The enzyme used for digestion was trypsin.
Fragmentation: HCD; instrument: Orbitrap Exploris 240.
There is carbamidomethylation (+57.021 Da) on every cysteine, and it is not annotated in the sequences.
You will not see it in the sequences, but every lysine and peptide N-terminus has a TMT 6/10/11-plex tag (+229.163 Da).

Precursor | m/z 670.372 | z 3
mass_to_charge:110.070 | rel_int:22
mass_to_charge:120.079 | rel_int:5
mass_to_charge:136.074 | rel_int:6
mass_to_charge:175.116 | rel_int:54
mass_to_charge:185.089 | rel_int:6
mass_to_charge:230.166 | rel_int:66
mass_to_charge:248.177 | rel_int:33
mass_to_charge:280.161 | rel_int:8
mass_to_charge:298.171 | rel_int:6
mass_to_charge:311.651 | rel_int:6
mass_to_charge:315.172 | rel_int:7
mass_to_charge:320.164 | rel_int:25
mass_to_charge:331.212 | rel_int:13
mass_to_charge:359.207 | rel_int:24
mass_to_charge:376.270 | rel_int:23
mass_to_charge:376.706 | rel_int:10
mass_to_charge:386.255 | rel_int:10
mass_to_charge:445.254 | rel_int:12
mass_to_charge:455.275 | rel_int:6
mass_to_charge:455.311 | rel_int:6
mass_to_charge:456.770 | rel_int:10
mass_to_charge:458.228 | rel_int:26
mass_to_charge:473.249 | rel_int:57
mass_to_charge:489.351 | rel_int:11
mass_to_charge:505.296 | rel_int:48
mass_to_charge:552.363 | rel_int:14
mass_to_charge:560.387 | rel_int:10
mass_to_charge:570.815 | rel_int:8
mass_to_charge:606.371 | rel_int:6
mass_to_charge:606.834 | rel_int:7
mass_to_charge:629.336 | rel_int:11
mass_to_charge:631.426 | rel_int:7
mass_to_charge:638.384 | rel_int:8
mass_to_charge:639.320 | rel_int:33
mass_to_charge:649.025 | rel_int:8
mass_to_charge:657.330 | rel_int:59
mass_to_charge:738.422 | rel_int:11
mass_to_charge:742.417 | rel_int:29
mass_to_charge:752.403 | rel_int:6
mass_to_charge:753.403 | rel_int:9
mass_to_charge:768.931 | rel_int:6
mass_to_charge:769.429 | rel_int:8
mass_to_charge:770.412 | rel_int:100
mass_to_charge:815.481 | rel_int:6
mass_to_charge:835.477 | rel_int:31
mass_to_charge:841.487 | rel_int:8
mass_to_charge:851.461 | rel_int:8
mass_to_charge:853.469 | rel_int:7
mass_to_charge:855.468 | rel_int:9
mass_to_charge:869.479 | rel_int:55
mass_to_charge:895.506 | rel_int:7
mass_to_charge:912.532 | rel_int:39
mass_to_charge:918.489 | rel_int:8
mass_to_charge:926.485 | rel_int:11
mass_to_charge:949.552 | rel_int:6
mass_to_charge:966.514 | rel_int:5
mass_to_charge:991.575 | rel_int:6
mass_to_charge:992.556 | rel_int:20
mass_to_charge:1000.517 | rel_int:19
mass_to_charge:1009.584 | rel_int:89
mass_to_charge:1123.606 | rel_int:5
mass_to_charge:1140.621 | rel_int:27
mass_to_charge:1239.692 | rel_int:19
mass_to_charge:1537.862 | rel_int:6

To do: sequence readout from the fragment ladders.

The precursor is at m/z 670.372, its charge is 3+, and its neutral mass is 2008.094 Da.

The y ladder begins at 19.018 (water plus a proton) and is read from the C-terminus:
y1 175.116: +156.098 = R
y(n) 458.228: +283.112 = a gap (residues unknown)
y(n) 815.481: +357.253 = K(+229.16)
y(n) 912.532: +97.051 = P
y(n) 1009.584: +97.052 = P
y(n) 1140.621: +131.037 = M
y(n) 1239.692: +99.071 = V
The whole peptide (MH+) lies 769.41 above the last y ion, matching a gap (residues unknown)

The b-ion series, read from the N-terminus, with a start of 1.007 (one proton):
b1 359.207: +358.200 = E with the terminal +229.16
b2 473.249: +114.042 = N
b4 657.330: +184.081 = a gap, perhaps P + S
b5 770.412: +113.082 = L/I
b6 869.479: +99.067 = V
b7 1000.517: +131.038 = M

These singly charged ions give only part of the sequence: EN<gap 184.081>LVMPPK<gap 283.112>R. Any L could be I.

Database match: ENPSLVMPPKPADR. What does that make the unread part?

184.081: PS, 184.085 by calculation
283.112: PAD, 283.117 by calculation
Whole peptide: calculated 2008.118 Da, measured 2008.094.

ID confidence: 99%
Fragment ions:
175.116 → y1
185.089 → internal PS
230.166 → tag ion
280.161 → internal PSL-H2O
298.171 → internal PSL
331.212 → a1
359.207 → b1
445.254 → a2
455.311 → internal PK
456.770 → y6++
458.228 → y4
473.249 → b2
505.296 → y7++
552.363 → internal PPK
570.815 → y8++
629.336 → a4
639.320 → b4-H2O
657.330 → b4
738.422 → internal PKPAD
742.417 → a5
752.403 → b5-H2O
768.931 → y12++
769.429 → y12++ isotope
770.412 → b5
815.481 → y5
835.477 → internal PPKPAD
841.487 → a6
851.461 → b6-H2O
869.479 → b6
895.506 → y6-NH3
912.532 → y6
991.575 → y7-H2O
992.556 → y7-NH3
1000.517 → b7
1009.584 → y7
1123.606 → y8-NH3
1140.621 → y8
1239.692 → y9